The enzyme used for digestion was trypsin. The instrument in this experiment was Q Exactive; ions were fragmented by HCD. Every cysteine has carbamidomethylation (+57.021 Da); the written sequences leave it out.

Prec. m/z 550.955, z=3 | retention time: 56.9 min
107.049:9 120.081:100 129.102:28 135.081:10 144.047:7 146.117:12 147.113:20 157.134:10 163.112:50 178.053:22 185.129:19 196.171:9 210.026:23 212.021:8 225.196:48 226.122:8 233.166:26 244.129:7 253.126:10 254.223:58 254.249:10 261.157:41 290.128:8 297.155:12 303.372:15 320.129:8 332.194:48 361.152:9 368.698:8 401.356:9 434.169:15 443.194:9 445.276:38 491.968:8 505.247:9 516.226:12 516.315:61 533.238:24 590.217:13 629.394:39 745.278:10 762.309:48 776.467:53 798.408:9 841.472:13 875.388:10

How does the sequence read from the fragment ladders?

From precursor m/z 550.955 and charge 3+, the neutral mass comes to 1649.843 Da.

Stepping through the y ions from the C-terminus, beginning from water plus a proton (19.018):
y1 147.113: +128.095 = K
y2 261.157: +114.044 = N
y3 332.194: +71.037 = A
y4 445.276: +113.082 = L/I
y5 516.315: +71.039 = A
y6 629.394: +113.079 = L/I
y7 776.467: +147.073 = F
Between the last y ion and the whole peptide (MH+): 874.38 = residues left unassigned

b ions: N-terminus first, starting mass one proton (1.007):
b? 320.129: +319.122 = residues left unassigned
b? 434.169: +114.040 = N
b? 533.238: +99.069 = V
b? 762.309: +229.071 = a gap (could be D + N, in either order)
b? 875.388: +113.079 = L/I

Partial sequence: {319.122}NV{229.071}LFLALANK. L is written for L/I.

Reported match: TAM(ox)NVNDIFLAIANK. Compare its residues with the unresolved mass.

319.122 Da is TAM(ox), whose residues add up to 319.120.
229.071 Da is ND, whose residues add up to 229.070.
The whole peptide comes to 1649.845 Da, against 1649.843 measured.

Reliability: very strong, 99%
Ions assigned: 120.081 Imm-F | 516.315 y5 | 776.467 y7 | 332.194 y3 | 762.309 b7 | 261.157 y2 | 629.394 y6 | 445.276 y4 | 129.102 y1-H2O | 533.238 b5 | 147.113 y1 | 185.129 LA internal | 434.169 b4 | 157.134 LA-CO internal | 745.278 b7-NH3 | 875.388 b8 | 361.152 M(ox)NV internal | 505.247 a5 | 320.129 b3 | 244.129 y2-NH3